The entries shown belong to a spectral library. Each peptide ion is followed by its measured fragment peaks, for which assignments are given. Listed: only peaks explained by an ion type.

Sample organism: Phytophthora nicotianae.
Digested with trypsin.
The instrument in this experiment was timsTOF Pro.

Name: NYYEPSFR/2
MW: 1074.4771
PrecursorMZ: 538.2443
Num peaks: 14
250.123 6 a2+
278.114 3 b2+
409.219 1 y3+
423.174 1 b3-H2O+
424.151 3 b3-NH3+
441.179 8 b3+
456.177 2 int(YYE)
489.244 3 y4-NH3+
506.275 48 y4+
570.226 2 b4+
617.302 7 y5-H2O+
635.317 40 y5+
798.381 100 y6+
961.443 6 y7+
Assignment confidence: 99%

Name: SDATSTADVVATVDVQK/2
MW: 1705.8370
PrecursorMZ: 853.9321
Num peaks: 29
357.147 3 b4-H2O+
375.157 9 b4+
444.178 5 b5-H2O+
462.184 3 b5+
489.269 16 y4+
545.220 5 b6-H2O+
563.235 5 b6+
588.335 7 y5+
614.327 2 y12-H2O++
616.260 10 b7-H2O+
634.270 9 b7+
689.387 23 y6+
749.299 16 b8+
760.423 49 y7+
830.359 14 b9-H2O+
848.366 17 b9+
859.493 42 y8+
929.419 8 b10-H2O+
947.432 15 b10+
958.556 11 y9+
1018.472 7 b11+
1073.590 29 y10+
1119.521 3 b12+
1144.632 22 y11+
1200.576 2 b13-H2O+
1245.671 12 y12+
1332.712 11 y13+
1433.767 7 y14+
1706.849 100 precursor+
Assignment confidence: 99%